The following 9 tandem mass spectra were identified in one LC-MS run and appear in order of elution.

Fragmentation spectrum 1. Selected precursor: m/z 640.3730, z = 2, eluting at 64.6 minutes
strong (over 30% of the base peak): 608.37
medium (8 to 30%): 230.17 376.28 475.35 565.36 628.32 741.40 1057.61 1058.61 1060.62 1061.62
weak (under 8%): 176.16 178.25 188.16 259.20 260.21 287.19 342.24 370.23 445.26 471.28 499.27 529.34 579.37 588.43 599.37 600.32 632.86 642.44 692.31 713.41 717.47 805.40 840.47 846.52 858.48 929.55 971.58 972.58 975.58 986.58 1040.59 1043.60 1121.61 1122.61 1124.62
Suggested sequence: (+229.16)-GM(+15.99)EEIVK(+229.16)
Confidence: fairly high
Runners-up: n/a
Intensity explained: 60%
Fragment matches:
  376.28 y1
  475.35 y2
  588.43 y3
  717.47 y4
  846.52 y5
  287.19 b1
  692.31 b4
  805.40 b5
  929.55 y6-64
  370.23 b2-64
  499.27 b3-64
  628.32 b4-64
  741.40 b5-64
  840.47 b6-64
  259.20 a1
  608.37 parent-64^2+
  230.17 whole tag

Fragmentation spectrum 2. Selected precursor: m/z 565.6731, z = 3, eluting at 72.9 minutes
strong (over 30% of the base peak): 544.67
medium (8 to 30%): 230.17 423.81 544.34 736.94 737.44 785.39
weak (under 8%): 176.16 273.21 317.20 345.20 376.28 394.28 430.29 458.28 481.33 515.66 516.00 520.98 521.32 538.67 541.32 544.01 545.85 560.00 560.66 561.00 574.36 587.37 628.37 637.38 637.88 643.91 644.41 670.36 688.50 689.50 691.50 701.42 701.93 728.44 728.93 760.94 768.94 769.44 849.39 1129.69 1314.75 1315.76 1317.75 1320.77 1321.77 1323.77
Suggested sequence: (+229.16)-DLM(+15.99)EDLK(+229.16)K(+229.16)
Confidence: fairly high
Runners-up: n/a
Intensity explained: 29%
Fragment matches:
  376.28 y1
  423.81 y3^2+
  481.33 y4^2+
  545.85 y5^2+
  345.20 b1
  458.28 b2
  849.39 b5
  541.32 b3-64
  670.36 b4-64
  785.39 b5-64
  317.20 a1
  430.29 a2
  544.34 parent-64^3+
  230.17 whole tag

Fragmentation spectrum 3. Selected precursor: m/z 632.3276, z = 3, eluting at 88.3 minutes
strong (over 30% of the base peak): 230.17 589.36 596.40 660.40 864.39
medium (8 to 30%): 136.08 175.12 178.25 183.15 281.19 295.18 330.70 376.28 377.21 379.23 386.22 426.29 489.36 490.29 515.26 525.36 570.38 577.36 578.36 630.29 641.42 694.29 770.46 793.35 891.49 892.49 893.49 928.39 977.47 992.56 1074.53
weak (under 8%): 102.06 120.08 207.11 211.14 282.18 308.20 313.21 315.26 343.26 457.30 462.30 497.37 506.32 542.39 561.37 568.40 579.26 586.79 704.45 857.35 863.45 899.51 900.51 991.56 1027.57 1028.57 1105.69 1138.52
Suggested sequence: (+229.16)-M(+15.99)LVAPPLAYDEQM(+15.99)R
Confidence: high
Runners-up: n/a
Intensity explained: 63%
Fragment matches:
  175.12 y1
  579.26 y4
  694.29 y5
  857.35 y6
  928.39 y7
  1138.52 y9
  377.21 b1
  490.29 b2
  589.36 b3
  660.40 b4
  386.22 y3-64
  515.26 y4-64
  630.29 y5-64
  793.35 y6-64
  864.39 y7-64
  977.47 y8-64
  1074.53 y9-64
  426.29 b2-64
  525.36 b3-64
  596.40 b4-64
  462.30 a2
  561.37 a3
  282.18 int(PLA)
  308.20 int(PPL)
  102.06 imm. E
  136.08 imm. Y
  230.17 whole tag

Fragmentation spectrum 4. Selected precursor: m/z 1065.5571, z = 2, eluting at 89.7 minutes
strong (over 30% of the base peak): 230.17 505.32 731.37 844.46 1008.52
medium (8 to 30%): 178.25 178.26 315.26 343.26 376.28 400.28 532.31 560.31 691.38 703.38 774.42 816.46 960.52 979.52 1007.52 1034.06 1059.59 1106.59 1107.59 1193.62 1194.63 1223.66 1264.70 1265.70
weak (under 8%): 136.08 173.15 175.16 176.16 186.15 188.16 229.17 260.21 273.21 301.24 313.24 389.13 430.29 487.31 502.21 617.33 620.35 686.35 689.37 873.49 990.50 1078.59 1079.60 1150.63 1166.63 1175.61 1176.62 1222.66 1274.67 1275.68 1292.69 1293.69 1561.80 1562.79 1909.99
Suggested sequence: (+229.16)-IGC(+57.02)GNLYVSVM(+15.99)ADEK(+229.16)
Confidence: high
Runners-up: n/a
Intensity explained: 81%
Fragment matches:
  376.28 y1
  505.32 y2
  620.35 y3
  691.38 y4
  343.26 b1
  400.28 b2
  560.31 b3
  617.33 b4
  731.37 b5
  844.46 b6
  1007.52 b7
  1106.59 b8
  1193.62 b9
  1292.69 b10
  487.31 y2-18
  774.42 y5-64
  873.49 y6-64
  960.52 y7-64
  1059.59 y8-64
  1222.66 y9-64
  990.50 b7-17
  1175.61 b9-18
  1274.67 b10-18
  1561.80 b13-64
  315.26 a1
  532.31 a3
  703.38 a5
  816.46 a6
  979.52 a7
  1078.59 a8
  1264.70 a10
  389.13 int(GC(+57.02)GN)
  136.08 imm. Y
  230.17 whole tag
  1008.52 b7 iso1
  1079.60 a8 iso1
  1176.62 b9-18 iso1
  1194.63 b9 iso1
  1265.70 a10 iso1
  1275.68 b10-18 iso1
  1293.69 b10 iso1
  1562.79 b13-64 iso1

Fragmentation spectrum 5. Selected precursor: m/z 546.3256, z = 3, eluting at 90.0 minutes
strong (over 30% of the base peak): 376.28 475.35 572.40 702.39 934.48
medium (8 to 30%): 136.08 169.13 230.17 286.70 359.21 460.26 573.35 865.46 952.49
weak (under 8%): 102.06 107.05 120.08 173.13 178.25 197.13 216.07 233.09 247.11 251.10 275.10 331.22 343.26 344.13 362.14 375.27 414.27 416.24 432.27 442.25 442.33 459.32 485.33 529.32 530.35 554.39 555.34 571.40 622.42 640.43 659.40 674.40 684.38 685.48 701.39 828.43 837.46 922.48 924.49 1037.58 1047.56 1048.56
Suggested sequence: (+229.16)-ETIEYSIPVK(+229.16)
Confidence: high
Runners-up: n/a
Intensity explained: 91%
Fragment matches:
  376.28 y1
  475.35 y2
  572.40 y3
  286.70 y3^2+
  685.48 y4
  359.21 b1
  460.26 b2
  573.35 b3
  702.39 b4
  865.46 b5
  952.49 b6
  554.39 y3-18
  442.25 b2-18
  555.34 b3-18
  684.38 b4-18
  934.48 b6-18
  1047.56 b7-18
  331.22 a1
  432.27 a2
  674.40 a4
  837.46 a5
  924.49 a6
  169.13 int(PV-28)
  197.13 int(PV)
  233.09 int(YS-18)
  251.10 int(YS)
  102.06 imm. E
  136.08 imm. Y
  230.17 whole tag
  1048.56 b7-18 iso1

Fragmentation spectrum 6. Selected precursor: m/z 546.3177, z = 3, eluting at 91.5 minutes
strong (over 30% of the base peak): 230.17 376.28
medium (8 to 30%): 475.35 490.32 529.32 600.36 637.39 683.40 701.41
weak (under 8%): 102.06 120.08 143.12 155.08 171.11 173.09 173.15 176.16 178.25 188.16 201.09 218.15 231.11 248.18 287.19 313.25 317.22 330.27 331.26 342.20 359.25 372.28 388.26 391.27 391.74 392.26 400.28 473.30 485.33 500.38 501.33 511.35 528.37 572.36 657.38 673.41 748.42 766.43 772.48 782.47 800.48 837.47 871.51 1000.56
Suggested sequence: (+229.16)-GLEATVAEFNK(+229.16)
Confidence: high
Runners-up: n/a
Intensity explained: 84%
Fragment matches:
  376.28 y1
  490.32 y2
  637.39 y3
  766.43 y4
  837.47 y5
  287.19 b1
  400.28 b2
  529.32 b3
  600.36 b4
  701.41 b5
  800.48 b6
  871.51 b7
  1000.56 b8
  359.25 y1-17
  473.30 y2-17
  748.42 y4-18
  683.40 b5-18
  782.47 b6-18
  372.28 a2
  501.33 a3
  572.36 a4
  673.41 a5
  772.48 a6
  143.12 int(VA-28)
  155.08 int(AT-18)
  171.11 int(VA)
  173.09 int(AT)
  201.09 int(EA)
  102.06 imm. E
  120.08 imm. F
  230.17 whole tag

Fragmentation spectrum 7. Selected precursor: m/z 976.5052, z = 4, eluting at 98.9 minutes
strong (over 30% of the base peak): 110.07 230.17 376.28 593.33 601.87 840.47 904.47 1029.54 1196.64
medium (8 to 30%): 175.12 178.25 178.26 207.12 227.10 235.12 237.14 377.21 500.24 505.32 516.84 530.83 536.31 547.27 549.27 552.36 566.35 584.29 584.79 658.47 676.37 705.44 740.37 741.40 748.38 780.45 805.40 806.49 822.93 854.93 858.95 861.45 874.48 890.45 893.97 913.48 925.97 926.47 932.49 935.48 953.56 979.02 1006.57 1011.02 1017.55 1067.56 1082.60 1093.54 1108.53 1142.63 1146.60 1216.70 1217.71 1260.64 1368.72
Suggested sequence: (+229.16)-M(+15.99)IEEGVLENPHVDAALGLHVTPELPAGQM(+15.99)GC(+57.02)K(+229.16)
Confidence: high
Runners-up: n/a
Intensity explained: 62%
Fragment matches:
  376.28 y1
  536.31 y2
  593.33 y3
  740.37 y4
  1093.54 y8
  547.27 y8^2+
  377.21 b1
  748.38 b4
  805.40 b5
  904.47 b6
  1017.55 b7
  1146.60 b8
  1260.64 b9
  854.93 b13^2+
  890.45 b14^2+
  925.97 b15^2+
  1011.02 b17^2+
  1067.56 b18^2+
  676.37 y4-64
  861.45 y6-64
  932.49 y7-64
  1029.54 y8-64
  1142.63 y9-64
  1368.72 y11-64
  741.40 b5-64
  840.47 b6-64
  953.56 b7-64
  1082.60 b8-64
  1196.64 b9-64
  110.07 imm. H
  230.17 whole tag
  926.47 b15^2+ iso1

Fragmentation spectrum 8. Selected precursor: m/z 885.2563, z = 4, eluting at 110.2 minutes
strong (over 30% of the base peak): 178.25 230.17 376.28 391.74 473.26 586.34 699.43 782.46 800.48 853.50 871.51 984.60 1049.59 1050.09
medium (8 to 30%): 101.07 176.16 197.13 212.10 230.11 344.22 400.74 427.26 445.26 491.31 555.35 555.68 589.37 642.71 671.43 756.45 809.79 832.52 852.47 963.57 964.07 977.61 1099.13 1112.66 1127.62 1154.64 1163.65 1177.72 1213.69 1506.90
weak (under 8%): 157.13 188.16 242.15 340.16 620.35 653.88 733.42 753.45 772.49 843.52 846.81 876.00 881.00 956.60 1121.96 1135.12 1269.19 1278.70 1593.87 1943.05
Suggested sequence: (+229.16)-NELLTALQTQVGDFDK(+229.16)ESLK(+229.16)EDK(+229.16)
Confidence: high
Runners-up: n/a
Intensity explained: 78%
Fragment matches:
  376.28 y1
  491.31 y2
  620.35 y3
  977.61 y4
  1177.72 y6
  589.37 y6^2+
  653.88 y7^2+
  832.52 y8^2+
  555.35 y8^3+
  963.57 y10^2+
  642.71 y10^3+
  1049.59 y12^2+
  1099.13 y13^2+
  344.22 b1
  473.26 b2
  586.34 b3
  699.43 b4
  800.48 b5
  871.51 b6
  984.60 b7
  1112.66 b8
  1154.64 y14-17^2+
  1269.19 y16-17^2+
  782.46 b5-18
  853.50 b6-18
  445.26 a2
  671.43 a4
  772.49 a5
  843.52 a6
  956.60 a7
  881.00 parent-17^4+
  212.10 int(QT-18)
  230.11 int(QT)
  242.15 int(LQ)
  101.07 imm. Q
  230.17 whole tag
  555.68 y8^3+ iso1
  964.07 y10^2+ iso1
  1050.09 y12^2+ iso1

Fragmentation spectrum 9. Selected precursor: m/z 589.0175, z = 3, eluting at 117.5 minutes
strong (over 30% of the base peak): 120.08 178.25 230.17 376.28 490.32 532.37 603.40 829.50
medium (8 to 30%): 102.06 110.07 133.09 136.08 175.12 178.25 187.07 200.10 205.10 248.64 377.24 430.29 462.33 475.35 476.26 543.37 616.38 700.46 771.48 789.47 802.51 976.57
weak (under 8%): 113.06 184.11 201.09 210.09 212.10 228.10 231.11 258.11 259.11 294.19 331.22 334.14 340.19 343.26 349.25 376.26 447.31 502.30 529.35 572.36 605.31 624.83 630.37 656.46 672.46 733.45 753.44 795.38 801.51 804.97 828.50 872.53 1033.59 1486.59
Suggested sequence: (+229.16)-FLPLEFGEAGVK(+229.16)
Confidence: high
Runners-up: n/a
Intensity explained: 66%
Fragment matches:
  376.28 y1
  475.35 y2
  532.37 y3
  603.40 y4
  789.47 y6
  377.24 b1
  490.32 b2
  700.46 b4
  829.50 b5
  976.57 b6
  1033.59 b7
  349.25 a1
  462.33 a2
  672.46 a4
  801.51 a5
  187.07 int(GE)
  201.09 int(EA)
  205.10 int(FG)
  258.11 int(GEA)
  334.14 int(EFG)
  340.19 int(PLE)
  102.06 imm. E
  120.08 imm. F
  230.17 whole tag
Probable co-eluting peptide: (+229.16)-TVLIDTVWEPFGR/3 at m/z 588.00, with y1 175.12, b2 430.29, y4 476.26, b3 543.37, y5 605.31, b4 656.46, b5 771.48, b6 872.53

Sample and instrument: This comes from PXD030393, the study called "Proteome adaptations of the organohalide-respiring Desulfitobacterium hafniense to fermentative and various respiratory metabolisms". Organism: Desulfitobacterium hafniense DCB-2. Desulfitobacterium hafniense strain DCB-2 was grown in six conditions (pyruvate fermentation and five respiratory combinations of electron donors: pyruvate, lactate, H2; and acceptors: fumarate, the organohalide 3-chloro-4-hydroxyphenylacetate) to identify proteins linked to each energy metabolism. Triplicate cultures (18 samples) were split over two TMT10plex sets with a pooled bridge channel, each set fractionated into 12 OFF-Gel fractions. The sample: strain: DCB-2; material: cells; extract: OFF-Gel peptide fraction; fraction: 02. The peptides come from proteins digested with trypsin. The measurements used Orbitrap Fusion Lumos as the mass spectrometer and HCD for fragmentation.